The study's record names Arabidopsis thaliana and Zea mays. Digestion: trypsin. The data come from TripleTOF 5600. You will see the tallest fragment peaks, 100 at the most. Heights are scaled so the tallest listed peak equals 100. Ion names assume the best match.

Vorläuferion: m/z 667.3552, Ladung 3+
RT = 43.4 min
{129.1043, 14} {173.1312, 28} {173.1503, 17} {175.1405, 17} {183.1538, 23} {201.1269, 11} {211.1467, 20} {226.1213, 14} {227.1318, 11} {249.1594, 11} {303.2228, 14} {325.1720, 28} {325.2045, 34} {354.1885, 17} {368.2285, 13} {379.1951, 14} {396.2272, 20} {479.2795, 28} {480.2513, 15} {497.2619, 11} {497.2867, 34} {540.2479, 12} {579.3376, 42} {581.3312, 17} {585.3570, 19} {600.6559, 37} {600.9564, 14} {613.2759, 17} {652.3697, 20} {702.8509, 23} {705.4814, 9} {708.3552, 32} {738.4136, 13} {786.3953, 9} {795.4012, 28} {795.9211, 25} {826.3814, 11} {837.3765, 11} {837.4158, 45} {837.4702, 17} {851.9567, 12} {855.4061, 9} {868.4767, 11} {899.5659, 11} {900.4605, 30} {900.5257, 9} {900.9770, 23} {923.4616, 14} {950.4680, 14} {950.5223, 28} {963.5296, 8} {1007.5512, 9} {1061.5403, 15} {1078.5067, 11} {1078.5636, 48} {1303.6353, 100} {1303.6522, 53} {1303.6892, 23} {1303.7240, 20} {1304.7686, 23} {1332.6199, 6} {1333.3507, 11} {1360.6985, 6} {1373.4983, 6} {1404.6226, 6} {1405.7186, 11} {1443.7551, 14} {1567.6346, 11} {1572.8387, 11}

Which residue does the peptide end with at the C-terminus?
R (arginine).

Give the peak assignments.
{"y10": 1303.6522, "y8": 1078.5636, "y6": 837.4158, "y4": 579.3376, "y15+++": 600.6559, "y5": 708.3552, "y15++": 900.4605, "a2": 173.1312, "y13++": 795.4012, "y11++": 702.8509, "y15++ iso1": 900.9770, "int PLNA": 396.2272, "y8-NH3": 1061.5403, "y7": 950.4680, "y2": 303.2228, "y14++": 851.9567, "b2": 201.1269, "y13-H2O++": 786.3953}

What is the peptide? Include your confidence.
SLPLNATPQQLEEEFKR - confident